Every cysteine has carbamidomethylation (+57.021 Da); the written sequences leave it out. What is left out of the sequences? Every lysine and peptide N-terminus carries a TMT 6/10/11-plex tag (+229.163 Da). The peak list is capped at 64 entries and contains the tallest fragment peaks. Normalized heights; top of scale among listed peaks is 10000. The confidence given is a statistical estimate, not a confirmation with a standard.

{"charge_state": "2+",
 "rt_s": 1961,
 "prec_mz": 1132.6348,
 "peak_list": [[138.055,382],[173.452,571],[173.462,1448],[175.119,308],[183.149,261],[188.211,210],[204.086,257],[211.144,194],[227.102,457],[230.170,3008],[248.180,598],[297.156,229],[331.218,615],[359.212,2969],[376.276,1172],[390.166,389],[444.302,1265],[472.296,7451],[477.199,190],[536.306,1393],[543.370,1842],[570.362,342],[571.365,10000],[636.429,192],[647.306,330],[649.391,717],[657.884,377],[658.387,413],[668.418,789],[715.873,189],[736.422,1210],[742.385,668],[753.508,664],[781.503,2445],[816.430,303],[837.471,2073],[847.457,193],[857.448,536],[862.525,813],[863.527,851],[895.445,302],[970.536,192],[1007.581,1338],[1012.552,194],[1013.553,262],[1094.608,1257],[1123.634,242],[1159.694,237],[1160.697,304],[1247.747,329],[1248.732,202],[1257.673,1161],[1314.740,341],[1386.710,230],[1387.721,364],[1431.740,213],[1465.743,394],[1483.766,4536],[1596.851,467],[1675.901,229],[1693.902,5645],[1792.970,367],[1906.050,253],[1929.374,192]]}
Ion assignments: 376.276 is y1 +K, 536.306 is y2 +C, 649.391 is y3 +L, 736.422 is y4 +S, 837.471 is y5 +T, 1094.608 is y8 +SGI, 1386.710 is y10 +EY, 1483.766 is y11 +P, 742.385 is y11(2+), 1596.851 is y12 +L, 1693.902 is y13 +P, 847.457 is y13(2+), 1792.970 is y14 +V, 1906.050 is y15 +L, 359.212 is b1 +E, 472.296 is b2 +L, 571.365 is b3 +V, 668.418 is b4 +P, 781.503 is b5 +L, 1465.743 is y11-H2O, 1675.901 is y13-H2O, 331.218 is a1, 444.302 is a2, 543.370 is a3, 753.508 is a5, 1123.634 is parent-H2O(2+), 183.149 is internal-PL-CO, 211.144 is internal-PL, 227.102 is internal-PE, 390.166 is internal-PEY, 477.199 is internal-PEYS, 647.306 is internal-PEYSGI, 230.170 is intact tag, 1387.721 is y10 M+1
Possible peptides: {"ELVPLPEYSGITSLCK": "almost certain"}
Modifications: only the fixed ones
Molecular formula: C97[13C]8H172N20[15N]2O30S
Matched intensity: 80%
Source protein: Dynein axonemal heavy chain 2 (DNAH2, Q9P225)
Species: Homo sapiens
Neutral mass: 2263.255 Da

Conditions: The biological source of the sample is Homo sapiens. Sample conditions: material: sperm from semen; clinical group: normal. The digest was prepared with trypsin. MS2 spectra: HCD, acquired on Orbitrap Fusion.